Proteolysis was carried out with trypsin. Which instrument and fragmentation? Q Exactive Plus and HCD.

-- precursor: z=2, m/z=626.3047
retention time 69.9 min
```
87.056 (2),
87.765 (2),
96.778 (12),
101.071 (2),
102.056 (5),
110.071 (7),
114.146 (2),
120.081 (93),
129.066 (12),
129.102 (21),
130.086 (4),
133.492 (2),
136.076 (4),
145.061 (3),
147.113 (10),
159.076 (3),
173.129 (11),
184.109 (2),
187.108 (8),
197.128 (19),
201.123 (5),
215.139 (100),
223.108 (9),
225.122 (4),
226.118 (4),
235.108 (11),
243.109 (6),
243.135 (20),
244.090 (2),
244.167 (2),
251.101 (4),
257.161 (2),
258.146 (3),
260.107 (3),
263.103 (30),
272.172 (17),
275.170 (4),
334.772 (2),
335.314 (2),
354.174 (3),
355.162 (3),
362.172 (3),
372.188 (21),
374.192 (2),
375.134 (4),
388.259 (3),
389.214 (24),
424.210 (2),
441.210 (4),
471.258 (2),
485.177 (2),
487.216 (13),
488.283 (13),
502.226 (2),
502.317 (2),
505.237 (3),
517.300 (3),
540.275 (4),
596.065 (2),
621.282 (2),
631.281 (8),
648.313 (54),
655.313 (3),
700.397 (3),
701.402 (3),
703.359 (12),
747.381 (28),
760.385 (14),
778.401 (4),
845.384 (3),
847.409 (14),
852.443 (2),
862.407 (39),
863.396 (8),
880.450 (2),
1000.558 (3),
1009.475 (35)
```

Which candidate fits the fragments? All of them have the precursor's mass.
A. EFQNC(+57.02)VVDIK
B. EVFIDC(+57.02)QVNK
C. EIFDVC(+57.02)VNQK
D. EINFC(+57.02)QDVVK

Answer: C
The b and y ion matches total 1 for A, 3 for B, 11 for C and 4 for D.

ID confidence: 99%
Fragment ions: 147.113 (y1), 275.170 (y2), 389.214 (y3), 488.283 (y4), 648.313 (y5), 747.381 (y6), 374.192 (y6++), 862.407 (y7), 1009.475 (y8), 243.135 (b2), 863.396 (b7), 129.102 (y1-H2O), 130.086 (y1-NH3), 257.161 (y2-H2O), 258.146 (y2-NH3), 471.258 (y4-NH3), 631.281 (y5-NH3), 225.122 (b2-H2O), 372.188 (b3-H2O), 487.216 (b4-H2O), 845.384 (b7-H2O), 102.056 (a1), 215.139 (a2), 235.108 (int FD-CO), 243.109 (int NQ), 260.107 (int VC(+57.02)), 263.103 (int FD), 362.172 (int FDV), 375.134 (int DVC(+57.02)), 87.056 (imm N), 101.071 (imm Q), 120.081 (imm F)